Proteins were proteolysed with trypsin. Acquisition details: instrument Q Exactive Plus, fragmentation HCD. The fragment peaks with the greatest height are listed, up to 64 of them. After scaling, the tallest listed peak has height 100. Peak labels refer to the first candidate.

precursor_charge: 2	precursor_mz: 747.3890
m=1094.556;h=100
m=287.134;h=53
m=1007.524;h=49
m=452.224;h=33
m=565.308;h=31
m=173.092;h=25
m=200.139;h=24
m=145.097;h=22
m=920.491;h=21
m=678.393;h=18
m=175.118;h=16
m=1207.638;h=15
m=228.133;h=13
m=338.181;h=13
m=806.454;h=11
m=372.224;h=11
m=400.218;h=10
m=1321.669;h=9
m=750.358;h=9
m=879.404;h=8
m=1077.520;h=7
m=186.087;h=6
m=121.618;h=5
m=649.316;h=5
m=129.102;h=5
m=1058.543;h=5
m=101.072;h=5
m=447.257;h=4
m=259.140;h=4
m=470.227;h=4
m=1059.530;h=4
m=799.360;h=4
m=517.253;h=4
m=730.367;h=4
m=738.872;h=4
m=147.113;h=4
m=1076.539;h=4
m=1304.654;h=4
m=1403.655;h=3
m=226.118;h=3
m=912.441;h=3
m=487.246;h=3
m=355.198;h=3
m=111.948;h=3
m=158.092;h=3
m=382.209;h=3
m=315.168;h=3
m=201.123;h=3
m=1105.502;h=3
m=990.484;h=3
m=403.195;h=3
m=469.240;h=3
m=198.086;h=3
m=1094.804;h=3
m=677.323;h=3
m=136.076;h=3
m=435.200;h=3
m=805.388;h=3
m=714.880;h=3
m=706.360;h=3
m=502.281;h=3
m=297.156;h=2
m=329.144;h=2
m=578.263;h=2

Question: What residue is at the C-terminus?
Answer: Arginine (R)

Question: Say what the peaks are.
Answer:
m/z 175.118: y1 +R
m/z 338.181: y2 +Y
m/z 452.224: y3 +N
m/z 565.308: y4 +I
m/z 678.393: y5 +I
m/z 806.454: y6 +Q
m/z 920.491: y7 +N
m/z 1007.524: y8 +S
m/z 1094.556: y9 +S
m/z 1207.638: y10 +L
m/z 173.092: b2 +TA
m/z 287.134: b3 +N
m/z 400.218: b4 +L
m/z 487.246: b5 +S
m/z 158.092: y1-NH3
m/z 435.200: y3-NH3
m/z 1076.539: y9-H2O
m/z 1077.520: y9-NH3
m/z 1304.654: y11-NH3
m/z 382.209: b4-H2O
m/z 469.240: b5-H2O
m/z 470.227: b5-NH3
m/z 799.360: b8-NH3
m/z 912.441: b9-NH3
m/z 145.097: a2
m/z 259.140: a3
m/z 372.224: a4
m/z 738.872: p-NH3 2+
m/z 186.087: internal AN
m/z 200.139: internal NL-CO
m/z 201.123: internal LS
m/z 228.133: internal NL
m/z 297.156: internal NLS-H2O
m/z 315.168: internal NLS
m/z 101.072: immonium Q
m/z 136.076: immonium Y

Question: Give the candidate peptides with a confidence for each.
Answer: TANLSSNQIINYR
Confidence in the match: high, 99%

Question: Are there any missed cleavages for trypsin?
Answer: It has none.

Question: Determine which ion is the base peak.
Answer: m/z: 1094.556 | Ion: y9 | Description: the last 9 residues (SSNQIINYR), charge 1+